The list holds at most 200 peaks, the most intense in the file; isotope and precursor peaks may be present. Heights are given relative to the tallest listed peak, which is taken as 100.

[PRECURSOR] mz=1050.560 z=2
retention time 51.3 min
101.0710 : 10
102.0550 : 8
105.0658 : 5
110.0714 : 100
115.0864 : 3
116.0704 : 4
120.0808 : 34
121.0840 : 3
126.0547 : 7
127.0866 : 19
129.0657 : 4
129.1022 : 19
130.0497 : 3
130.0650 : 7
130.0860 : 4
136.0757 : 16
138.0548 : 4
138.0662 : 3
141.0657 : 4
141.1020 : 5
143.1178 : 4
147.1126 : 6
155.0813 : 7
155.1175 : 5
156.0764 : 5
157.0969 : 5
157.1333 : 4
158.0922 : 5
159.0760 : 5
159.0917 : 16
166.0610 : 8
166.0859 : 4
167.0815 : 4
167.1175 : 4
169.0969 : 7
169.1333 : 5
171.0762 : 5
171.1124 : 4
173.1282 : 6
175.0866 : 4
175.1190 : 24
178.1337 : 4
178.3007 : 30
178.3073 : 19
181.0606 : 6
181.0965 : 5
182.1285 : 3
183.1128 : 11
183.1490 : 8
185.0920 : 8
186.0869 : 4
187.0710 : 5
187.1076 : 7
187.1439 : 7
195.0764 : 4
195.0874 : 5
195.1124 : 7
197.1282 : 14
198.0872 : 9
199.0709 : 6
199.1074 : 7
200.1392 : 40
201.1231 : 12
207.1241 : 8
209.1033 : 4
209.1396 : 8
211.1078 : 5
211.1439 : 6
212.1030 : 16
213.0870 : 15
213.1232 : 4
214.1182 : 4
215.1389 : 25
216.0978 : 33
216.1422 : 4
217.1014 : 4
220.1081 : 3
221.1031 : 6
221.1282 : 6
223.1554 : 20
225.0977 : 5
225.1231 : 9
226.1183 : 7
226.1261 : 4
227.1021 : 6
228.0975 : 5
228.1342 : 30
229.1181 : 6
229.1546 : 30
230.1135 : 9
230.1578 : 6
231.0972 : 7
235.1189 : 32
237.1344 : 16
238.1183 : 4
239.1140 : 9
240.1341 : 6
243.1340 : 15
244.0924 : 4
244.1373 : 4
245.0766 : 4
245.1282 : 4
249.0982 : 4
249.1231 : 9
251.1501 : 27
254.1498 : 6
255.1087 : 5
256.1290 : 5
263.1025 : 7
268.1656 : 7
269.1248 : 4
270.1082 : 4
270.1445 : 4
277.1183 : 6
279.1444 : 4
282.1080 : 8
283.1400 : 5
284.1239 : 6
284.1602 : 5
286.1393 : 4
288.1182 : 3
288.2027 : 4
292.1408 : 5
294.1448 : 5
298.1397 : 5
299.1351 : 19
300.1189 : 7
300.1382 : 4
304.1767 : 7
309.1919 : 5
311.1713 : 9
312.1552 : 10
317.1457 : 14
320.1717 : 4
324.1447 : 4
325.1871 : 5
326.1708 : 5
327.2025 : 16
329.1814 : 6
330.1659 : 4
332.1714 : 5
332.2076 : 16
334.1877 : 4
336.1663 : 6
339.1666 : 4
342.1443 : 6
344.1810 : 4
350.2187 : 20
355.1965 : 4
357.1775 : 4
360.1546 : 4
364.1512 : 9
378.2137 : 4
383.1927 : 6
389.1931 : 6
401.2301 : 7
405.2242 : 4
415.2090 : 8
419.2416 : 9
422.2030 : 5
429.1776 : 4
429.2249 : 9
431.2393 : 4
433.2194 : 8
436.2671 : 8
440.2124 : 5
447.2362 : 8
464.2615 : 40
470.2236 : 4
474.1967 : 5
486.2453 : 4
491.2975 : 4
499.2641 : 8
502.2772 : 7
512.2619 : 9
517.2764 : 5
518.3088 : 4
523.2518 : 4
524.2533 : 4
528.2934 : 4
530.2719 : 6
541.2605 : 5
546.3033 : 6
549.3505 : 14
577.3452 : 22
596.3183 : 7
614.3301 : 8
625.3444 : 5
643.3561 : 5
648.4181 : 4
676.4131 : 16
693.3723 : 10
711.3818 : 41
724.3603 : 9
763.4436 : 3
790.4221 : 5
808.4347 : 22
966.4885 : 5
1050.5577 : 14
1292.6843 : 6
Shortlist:
1) NLVHLVSTGEIEPPPHTIF, good, 90%
Explained intensity: 32%
Bond coverage: 11 of 18
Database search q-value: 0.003
Protein's organism: Scylla paramamosain
Precursor neutral mass: 2099.105 Da
Specificity: one end was not made by the enzyme
Residues the ladder does not order: N1-L2, T8-E12, H16-I18
Peak annotations: immonium H 110.0714, y6 711.3818, a2 200.1392, b4 464.2615, immonium F 120.0808, b2 228.1342, y7 808.4347, b5 577.3452, internal LVH 350.2187, b3 327.2025, b6 676.4131, parent++ 1050.5577, a5 549.3505, y6-H2O 693.3723, internal PPPH 429.2249, y4-H2O 499.2641, y5 614.3301, a4 436.2671, b4-NH3 447.2362, immonium E 102.0550, internal PPHT 433.2194, y5-H2O 596.3183, internal PHT 336.1663, internal PPPHT 530.2719, b12 1292.6843, internal PPHTI 546.3033, y7-H2O 790.4221, y4 517.2764, b3-H2O 309.1919, internal PPH 332.1714, b2-NH3 211.1078, internal PPPHTI 643.3561, y1 166.0859, internal TGE-H2O 270.1082, a6 648.4181, internal TGE 288.1182, immonium F 13C 121.0840, b7 763.4436

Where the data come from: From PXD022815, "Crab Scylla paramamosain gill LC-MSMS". The sample was prepared from Scylla paramamosain. The digesting enzyme was trypsin. Fragmentation by HCD; spectra measured on Orbitrap Fusion Lumos.